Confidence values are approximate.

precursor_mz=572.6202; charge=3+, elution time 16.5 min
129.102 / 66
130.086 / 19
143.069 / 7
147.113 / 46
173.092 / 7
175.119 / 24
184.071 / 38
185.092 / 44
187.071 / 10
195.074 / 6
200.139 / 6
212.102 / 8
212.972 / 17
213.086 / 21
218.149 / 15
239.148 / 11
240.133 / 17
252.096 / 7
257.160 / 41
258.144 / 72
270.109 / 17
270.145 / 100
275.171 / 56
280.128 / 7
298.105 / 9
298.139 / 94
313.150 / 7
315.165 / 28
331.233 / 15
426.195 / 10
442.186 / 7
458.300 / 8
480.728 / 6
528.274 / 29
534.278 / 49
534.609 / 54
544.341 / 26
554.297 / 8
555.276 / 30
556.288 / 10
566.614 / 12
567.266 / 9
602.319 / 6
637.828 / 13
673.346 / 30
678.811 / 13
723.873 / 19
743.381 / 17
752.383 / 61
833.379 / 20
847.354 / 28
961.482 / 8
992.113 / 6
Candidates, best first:
  DPGTAANKKEEEDLAK - confident
Modifications: none
Formula: C71H118N20O29
Precursor mass error: +0.8 ppm
Backbone bonds with an ion: 11 of 15
Source protein: Signal transducing adaptor molecule (STAM, A0AAA9SD62)
Protein positions: 163-178
Organism: Bos taurus
Precursor neutral mass: 1714.839 Da
Fragment annotation: 129.10 y1-H2O | 752.38 y14++ | 534.61 y15+++ 13C | 534.28 y15+++ | 147.11 y1 | 185.09 a2 | 673.35 y12++ | 213.09 b2 | 833.38 y7 | 130.09 y1-NH3 | 723.87 y13++ | 270.11 b3 | 743.38 y14-H2O++ | 218.15 y2 | 331.23 y3 | 637.83 y11++ | 566.61 prec-H2O+++ | 961.48 y8 | 252.10 b3-H2O | 442.19 b5 | 195.07 b2-H2O | 602.32 y10++ | 200.14 y2-H2O

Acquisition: Taxon: Bos taurus. Sample details: strain: German Holstein; material: kidney cortex and medulla; medium: total mixed ration, 15% crude protein. Proteolysis was carried out with trypsin. Acquisition instrument: Q Exactive HF.